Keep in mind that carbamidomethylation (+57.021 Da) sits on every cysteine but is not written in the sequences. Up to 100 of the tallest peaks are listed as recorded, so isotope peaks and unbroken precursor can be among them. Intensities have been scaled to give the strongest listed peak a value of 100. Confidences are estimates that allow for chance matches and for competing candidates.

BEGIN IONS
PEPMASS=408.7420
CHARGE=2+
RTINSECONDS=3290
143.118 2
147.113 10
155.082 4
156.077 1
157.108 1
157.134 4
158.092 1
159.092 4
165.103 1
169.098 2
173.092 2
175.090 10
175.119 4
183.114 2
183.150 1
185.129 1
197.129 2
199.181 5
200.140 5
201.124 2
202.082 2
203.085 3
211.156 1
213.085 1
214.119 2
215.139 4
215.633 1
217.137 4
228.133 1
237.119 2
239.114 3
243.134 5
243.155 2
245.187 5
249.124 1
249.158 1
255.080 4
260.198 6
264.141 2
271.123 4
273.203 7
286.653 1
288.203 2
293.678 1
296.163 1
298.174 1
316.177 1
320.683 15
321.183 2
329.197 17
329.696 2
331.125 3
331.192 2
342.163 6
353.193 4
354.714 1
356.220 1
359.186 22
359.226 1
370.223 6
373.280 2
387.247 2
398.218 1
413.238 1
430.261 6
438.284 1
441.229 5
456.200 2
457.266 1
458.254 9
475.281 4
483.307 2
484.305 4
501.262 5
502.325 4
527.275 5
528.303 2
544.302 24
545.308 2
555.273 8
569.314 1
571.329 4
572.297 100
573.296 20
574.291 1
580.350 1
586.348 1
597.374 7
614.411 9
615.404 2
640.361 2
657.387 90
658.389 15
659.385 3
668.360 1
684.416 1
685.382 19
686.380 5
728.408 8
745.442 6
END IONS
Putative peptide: AMRVNLL (prob. 98%)
Modified residues: none
Calculated monoisotopic mass: 815.4687 Da
Share of listed intensity explained: 64%
Backbone bonds with an ion: 6 of 6
From protein: CN hydrolase domain-containing protein (A0A9L0RVT4)
Organism: Equus caballus
Annotated peaks: 175.090 -> a2; 203.085 -> b2; 245.187 -> y2; 286.653 -> b5^2; 331.192 -> a3; 342.163 -> b3-NH3; 359.186 -> b3; 359.226 -> y3; 370.223 -> int(RVN); 430.261 -> a4; 441.229 -> b4-NH3; 458.254 -> b4; 483.307 -> int(RVNL); 501.262 -> int(MRVN); 544.302 -> a5; 545.308 -> a5+i; 555.273 -> b5-NH3; 572.297 -> b5; 573.296 -> b5+i; 597.374 -> y5-NH3; 657.387 -> a6; 658.389 -> a6+i; 668.360 -> b6-NH3; 685.382 -> b6; 686.380 -> b6+i; 728.408 -> y6-NH3; 745.442 -> y6

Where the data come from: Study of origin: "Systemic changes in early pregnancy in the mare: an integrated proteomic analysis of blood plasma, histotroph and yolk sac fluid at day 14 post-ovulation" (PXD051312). The sample was prepared from Equus caballus. Proteolysis was carried out with trypsin. Precursor fragmentation: HCD.